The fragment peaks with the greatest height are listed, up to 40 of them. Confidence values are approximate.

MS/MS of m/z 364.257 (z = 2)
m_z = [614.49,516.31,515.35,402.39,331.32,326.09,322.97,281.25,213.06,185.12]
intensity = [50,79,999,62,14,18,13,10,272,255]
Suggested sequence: LVLAIAK
Estimated confidence: confident
Mods: none | Elemental formula: C35H66N8O8 | Calculated monoisotopic mass: 726.5004 Da | Share of listed intensity explained: 98% | Taxon: Bacillus subtilis | Measured neutral mass: 726.499 Da | Order taken from the database: I5-K7
Assignments:
* 185.12 = a2
* 213.06 = b2
* 331.32 = y3
* 402.39 = y4
* 515.35 = y5
* 516.31 = y5 M+1
* 614.49 = y6

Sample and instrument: The sample was taken from Bacillus subtilis subsp. subtilis str. 168. Proteins were digested with trypsin. The instrument in this experiment was Q Exactive Plus. The fragment scans are low resolution (about ±0.5 m/z).